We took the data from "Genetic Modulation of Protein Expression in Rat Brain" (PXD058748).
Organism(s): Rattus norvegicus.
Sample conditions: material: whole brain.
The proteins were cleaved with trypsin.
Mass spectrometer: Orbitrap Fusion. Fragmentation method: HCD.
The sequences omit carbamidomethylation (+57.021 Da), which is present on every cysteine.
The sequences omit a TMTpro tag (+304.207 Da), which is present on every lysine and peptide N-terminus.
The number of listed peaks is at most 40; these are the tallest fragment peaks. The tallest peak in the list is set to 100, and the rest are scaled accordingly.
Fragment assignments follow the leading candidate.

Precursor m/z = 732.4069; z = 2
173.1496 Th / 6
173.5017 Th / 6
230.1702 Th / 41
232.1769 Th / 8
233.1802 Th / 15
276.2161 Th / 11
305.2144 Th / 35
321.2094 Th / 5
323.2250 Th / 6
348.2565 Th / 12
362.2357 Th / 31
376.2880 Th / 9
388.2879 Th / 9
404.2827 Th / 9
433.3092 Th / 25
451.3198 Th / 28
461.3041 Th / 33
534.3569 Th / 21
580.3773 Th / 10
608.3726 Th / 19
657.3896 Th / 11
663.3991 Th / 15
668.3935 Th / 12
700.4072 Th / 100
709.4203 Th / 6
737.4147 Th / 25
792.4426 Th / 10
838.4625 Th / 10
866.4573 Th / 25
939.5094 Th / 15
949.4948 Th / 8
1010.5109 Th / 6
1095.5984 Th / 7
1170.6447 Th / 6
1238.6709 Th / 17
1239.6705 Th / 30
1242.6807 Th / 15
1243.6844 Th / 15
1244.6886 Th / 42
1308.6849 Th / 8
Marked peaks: 305.2144: whole tag, 362.2357: b1, 433.3092: a2, 451.3198: y1, 461.3041: b2, 534.3569: y2-CH4SO, 580.3773: a3, 608.3726: b3, 663.3991: y3-CH4SO, 700.4072: precursor-CH4SO^2, 709.4203: a4, 737.4147: b4, 792.4426: y4-CH4SO, 838.4625: a5, 866.4573: b5, 939.5094: y5-CH4SO, 949.4948: b6-CH4SO
Possible peptides:
1) GVFEEM[Oxidation]K [very high]
Modified residues: oxidation on M6; Molecular formula: C53[13C]14H108N10[15N]4O19S; Calculated mass: 1462.7987 Da; Bond coverage: 6 of 6; Neutral mass: 1462.799 Da; Order taken from the database: none